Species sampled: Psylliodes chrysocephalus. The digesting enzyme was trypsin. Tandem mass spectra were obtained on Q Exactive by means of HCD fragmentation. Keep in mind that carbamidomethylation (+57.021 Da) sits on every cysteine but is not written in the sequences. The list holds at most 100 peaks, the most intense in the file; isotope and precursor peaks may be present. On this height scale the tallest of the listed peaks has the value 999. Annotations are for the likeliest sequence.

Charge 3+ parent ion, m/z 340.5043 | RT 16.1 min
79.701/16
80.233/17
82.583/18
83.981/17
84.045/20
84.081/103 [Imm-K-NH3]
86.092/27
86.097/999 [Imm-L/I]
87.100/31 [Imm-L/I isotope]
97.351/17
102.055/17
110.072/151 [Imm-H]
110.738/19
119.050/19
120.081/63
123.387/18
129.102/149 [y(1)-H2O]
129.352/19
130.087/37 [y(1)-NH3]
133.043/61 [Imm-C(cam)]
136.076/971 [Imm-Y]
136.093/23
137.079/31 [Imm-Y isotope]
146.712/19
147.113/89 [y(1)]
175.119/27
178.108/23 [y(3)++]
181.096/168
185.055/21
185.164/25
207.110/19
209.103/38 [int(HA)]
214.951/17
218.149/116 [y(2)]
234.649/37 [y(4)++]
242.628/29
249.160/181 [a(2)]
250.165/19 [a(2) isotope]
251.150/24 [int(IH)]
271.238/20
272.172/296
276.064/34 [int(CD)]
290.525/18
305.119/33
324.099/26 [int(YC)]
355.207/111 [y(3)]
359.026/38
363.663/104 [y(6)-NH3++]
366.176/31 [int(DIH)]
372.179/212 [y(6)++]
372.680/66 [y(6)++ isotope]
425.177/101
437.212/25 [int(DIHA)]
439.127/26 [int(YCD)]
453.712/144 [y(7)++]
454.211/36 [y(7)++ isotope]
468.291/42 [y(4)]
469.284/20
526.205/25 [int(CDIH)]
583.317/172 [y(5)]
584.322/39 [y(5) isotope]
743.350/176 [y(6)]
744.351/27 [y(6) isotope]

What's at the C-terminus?
Residue: lysine (K).

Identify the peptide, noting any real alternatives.
LYCDIHAK
Est. probability: 99%

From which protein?
PDZ and LIM domain protein Zasp (PSYICH_LOCUS8488, A0A9P0CZ39), residues 286 to 293.

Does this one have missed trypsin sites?
There are none.